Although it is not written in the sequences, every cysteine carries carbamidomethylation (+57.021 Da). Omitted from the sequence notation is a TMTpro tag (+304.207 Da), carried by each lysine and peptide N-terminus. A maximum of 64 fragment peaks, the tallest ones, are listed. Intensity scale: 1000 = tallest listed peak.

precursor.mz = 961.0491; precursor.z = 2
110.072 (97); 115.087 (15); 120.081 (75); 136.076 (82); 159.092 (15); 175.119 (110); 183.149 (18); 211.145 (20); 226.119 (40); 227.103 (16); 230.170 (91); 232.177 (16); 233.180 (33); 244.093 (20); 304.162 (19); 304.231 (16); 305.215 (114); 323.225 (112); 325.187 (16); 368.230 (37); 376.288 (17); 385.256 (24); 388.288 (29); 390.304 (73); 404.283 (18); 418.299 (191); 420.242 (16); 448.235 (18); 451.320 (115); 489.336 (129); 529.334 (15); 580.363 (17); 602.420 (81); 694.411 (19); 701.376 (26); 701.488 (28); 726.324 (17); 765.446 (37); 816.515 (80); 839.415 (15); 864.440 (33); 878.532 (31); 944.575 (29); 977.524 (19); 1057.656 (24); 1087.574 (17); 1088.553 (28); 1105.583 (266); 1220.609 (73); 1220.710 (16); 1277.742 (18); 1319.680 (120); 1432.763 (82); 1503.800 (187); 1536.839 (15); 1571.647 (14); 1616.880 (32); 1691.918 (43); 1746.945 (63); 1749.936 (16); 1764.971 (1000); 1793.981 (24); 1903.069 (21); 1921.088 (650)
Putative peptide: LAIVDQLYGMQPLR
Certainty: high
Chemical formula: C81[13C]7H146N20[15N]2O23S; Calculated mass: 1920.0827 Da; Mass error: +0.5 ppm; Intensity explained: 54%; Bonds covered: 11 of 13; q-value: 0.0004; Protein match: Asparagine synthetase [glutamine-hydrolyzing] (ASNS, A0A9F2QWA8); Position in protein: 50-63; Taxon: Python bivittatus; Observed mass: 1920.084 Da; Residues whose order the peaks leave open: M10-Q11, P12-L13
Labelled peaks: p at 1921.09, y9 at 1105.58, b1 at 418.30, y13 at 1503.80, b2 at 489.34, y11 at 1319.68, cleaved tag at 305.22, y1 at 175.12, immonium Y at 136.08, y12 at 1432.76, b3 at 602.42, b5 at 816.52, a1 at 390.30, y10 at 1220.61, y3-NH3 at 368.23, y7 at 864.44, b12-NH3 at 1616.88, b6 at 944.58, b4 at 701.49, y9-NH3 at 1088.55, y6 at 701.38, y3 at 385.26, b7 at 1057.66, y8 at 977.52, b9 at 1277.74, b8 at 1220.71, b11 at 1536.84

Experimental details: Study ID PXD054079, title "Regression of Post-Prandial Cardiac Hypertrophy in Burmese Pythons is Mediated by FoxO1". Species: Python bivittatus. Sample details: material: heart ventricle tissue; mixed: pooled feeding timepoints (TMT multiplex). The digestion used trypsin. Instrument used: Q Exactive HF-X. Note that fragments of known charge are reported as if singly charged.